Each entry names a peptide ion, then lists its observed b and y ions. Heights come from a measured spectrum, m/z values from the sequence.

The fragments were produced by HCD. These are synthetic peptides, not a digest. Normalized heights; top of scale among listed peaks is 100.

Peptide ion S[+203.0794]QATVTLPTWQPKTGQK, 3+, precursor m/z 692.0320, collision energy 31
147.113[2.00] [y1];
332.193[3.00] [y3];
433.241[4.00] [y4];
537.291[3.00] [y9++];
585.817[21.00] [y10++];
642.359[7.00] [y11++];
658.388[35.01] [y6];
692.883[9.00] [y12++];
742.417[6.00] [y13++];
786.447[4.00] [y7];
792.941[7.00] [y14++];
828.459[11.00] [y15++];
972.526[5.00] [y8];
1073.574[4.00] [y9];
1170.627[100.00] [y10];
1283.711[12.00] [y11];
1384.758[20.00] [y12];
1483.827[5.00] [y13];
1584.874[2.00] [y14];
1655.911[2.00] [y15]

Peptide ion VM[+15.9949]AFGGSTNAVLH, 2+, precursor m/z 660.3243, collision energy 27
156.077[18.99] [y1];
247.111[75.98] [b2];
269.161[17.00] [y2];
318.148[62.99] [b3];
368.229[5.00] [y3];
439.266[4.00] [y4];
465.217[16.00] [b4];
501.754[2.00] [y10++];
522.238[4.00] [b5];
537.272[4.00] [y11++];
553.309[4.00] [y5];
579.260[2.00] [b6];
610.790[18.99] [y12++];
654.357[6.00] [y6];
741.389[9.00] [y7];
798.410[18.99] [y8];
855.432[81.01] [y9];
952.419[4.00] [b10];
1002.500[43.99] [y10];
1051.488[3.00] [b11];
1073.537[100.00] [y11];
1164.572[2.00] [b12];
1220.573[2.00] [y12]

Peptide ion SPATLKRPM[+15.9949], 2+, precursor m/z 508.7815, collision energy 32
166.053[8.33] [y1];
185.092[64.31] [b2];
256.129[34.52] [b3];
263.106[22.62] [y2];
330.697[2.38] [y5++];
357.177[21.42] [b4];
377.732[3.57] [b7++];
381.221[25.00] [y6++];
416.739[23.80] [y7++];
419.207[26.20] [y3];
426.259[1.19] [b8++];
465.266[100.00] [y8++];
470.261[7.14] [b5];
547.302[70.21] [y4];
598.356[2.38] [b6];
660.386[57.13] [y5];
754.457[11.90] [b7];
761.434[97.61] [y6];
832.471[82.13] [y7];
929.524[3.57] [y8]

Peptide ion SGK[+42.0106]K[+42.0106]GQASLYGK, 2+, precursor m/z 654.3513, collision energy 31
145.061[3.00] [b2];
147.113[9.00] [y1];
204.134[43.99] [y2];
315.166[75.00] [b3];
367.198[47.00] [y3];
480.282[14.00] [y4];
485.272[17.00] [b4];
497.272[4.00] [y9++];
542.293[4.00] [b5];
567.314[21.00] [y5];
582.325[24.00] [y10++];
610.835[3.00] [y11++];
638.351[22.00] [y6];
670.352[4.00] [b6];
741.389[5.00] [b7];
766.409[9.00] [y7];
823.431[100.00] [y8];
828.421[2.00] [b8];
941.505[2.00] [b9];
993.536[58.98] [y9];
1104.568[2.00] [b10];
1163.642[1.00] [y10]

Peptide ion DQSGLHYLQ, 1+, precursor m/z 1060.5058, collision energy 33
147.076[9.00] [y1];
244.093[12.00] [b2];
260.160[3.00] [y2];
331.125[3.00] [b3];
388.146[15.00] [b4];
423.224[3.00] [y3];
501.230[16.00] [b5];
560.283[38.99] [y4];
638.289[100.00] [b6];
673.367[2.00] [y5];
730.388[4.00] [y6];
801.353[66.02] [b7];
817.420[5.00] [y7];
914.437[23.00] [b8];
945.479[3.00] [y8]

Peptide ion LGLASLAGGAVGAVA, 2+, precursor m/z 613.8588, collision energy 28
171.113[12.00] [b2];
189.123[77.98] [y2];
284.197[10.00] [b3];
355.234[13.00] [b4];
442.266[10.00] [b5];
555.350[11.00] [b6];
740.430[8.00] [b9];
811.467[37.99] [b10];
910.536[23.00] [b11];
967.557[74.02] [b12];
1038.594[100.00] [b13]

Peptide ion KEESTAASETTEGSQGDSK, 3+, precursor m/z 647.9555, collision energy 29
147.113[4.00] [y1];
234.145[27.00] [y2];
258.145[3.00] [b2];
349.172[3.00] [y3];
359.174[3.00] [b7++];
387.187[2.00] [b3];
402.690[4.00] [b8++];
406.193[21.00] [y4];
454.701[2.00] [y9++];
474.219[6.00] [b4];
505.225[3.00] [y10++];
517.735[10.00] [b10++];
534.252[8.00] [y5];
568.259[2.00] [b11++];
575.267[3.00] [b5];
621.284[17.00] [y6];
646.304[18.99] [b6];
661.291[2.00] [b13++];
678.305[100.00] [y7];
717.341[37.01] [b7];
804.373[16.00] [b8];
807.348[50.98] [y8];
908.396[40.99] [y9];
933.416[29.00] [b9];
1009.443[22.00] [y10];
1034.464[7.00] [b10];
1225.518[2.00] [y12]

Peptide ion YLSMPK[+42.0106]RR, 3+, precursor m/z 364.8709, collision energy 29
175.119[14.00] [y1];
299.693[18.99] [y4++];
365.213[17.00] [y5++];
408.729[100.00] [y6++];
465.271[66.02] [y7++];
598.378[7.00] [y4]

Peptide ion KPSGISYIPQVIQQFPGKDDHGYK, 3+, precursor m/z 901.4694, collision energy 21
226.155[30.93] [b2];
367.198[19.59] [y3];
483.293[27.83] [b5];
504.257[80.42] [y4];
508.743[31.96] [y9++];
536.295[12.37] [b10++];
582.278[17.53] [y10++];
585.830[28.86] [b11++];
619.283[24.74] [y5];
642.372[13.40] [b12++];
646.307[11.34] [y11++];
706.401[7.21] [b13++];
710.336[12.37] [y12++];
766.878[7.21] [y13++];
770.430[29.91] [b14++];
816.412[8.25] [y14++];
843.964[34.01] [b15++];
846.472[60.84] [b8];
919.427[8.25] [y8];
928.968[55.66] [y16++];
985.510[12.37] [y17++];
1016.480[100.00] [y9];
1042.562[28.86] [b19++];
1067.042[9.28] [y18++];
1071.583[8.25] [b10];
1100.076[100.00] [b20++];
1110.558[43.31] [y19++];
1163.548[25.78] [y10];
1168.605[12.37] [b21++];
1170.652[19.59] [b11];
1197.116[7.21] [b22++];
1239.127[19.59] [y22++];
1287.653[19.59] [y23++];
1291.607[12.37] [y11];
1419.665[13.40] [y12]

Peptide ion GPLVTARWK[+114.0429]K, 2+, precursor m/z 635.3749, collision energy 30
147.113[11.00] [y1];
155.081[40.99] [b2];
268.166[56.01] [b3];
367.234[9.00] [b4];
389.251[14.00] [y2];
452.262[4.00] [y6++];
468.282[3.00] [b5];
501.796[20.00] [y7++];
558.338[7.00] [y8++];
562.322[11.00] [b9++];
575.330[6.00] [y3];
606.864[30.00] [y9++];
695.420[10.00] [b7];
731.431[8.00] [y4];
802.468[22.00] [y5];
881.499[8.00] [b8];
903.516[100.00] [y6];
1002.584[47.00] [y7];
1115.668[20.00] [y8];
1123.637[12.00] [b9]

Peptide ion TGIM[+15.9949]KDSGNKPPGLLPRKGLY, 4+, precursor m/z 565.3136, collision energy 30
159.076[5.26] [b2];
182.081[29.83] [y1];
272.160[5.26] [b3];
295.165[1.75] [y2];
367.221[7.02] [y6++];
404.248[21.06] [y11+++];
419.196[3.51] [b4];
423.763[1.75] [y7++];
446.947[1.75] [y12+++];
508.816[1.75] [y9++];
524.758[7.02] [b10++];
532.979[33.33] [y15+++];
557.343[26.32] [y10++];
605.869[100.00] [y11++];
614.019[7.02] [y17+++];
650.322[3.51] [b13++];
655.363[3.51] [b19+++];
662.318[10.53] [b6];
663.031[15.78] [y18+++];
669.916[1.75] [y12++];
693.058[10.53] [b20+++];
700.726[5.26] [y19+++];
706.864[14.04] [b14++];
719.733[8.77] [y20+++];
733.436[26.32] [y6];
763.406[3.51] [b15++];
846.520[1.75] [y7];
856.478[3.51] [y16++];
920.414[5.26] [b9];
1048.509[3.51] [b10];
1113.678[3.51] [y10]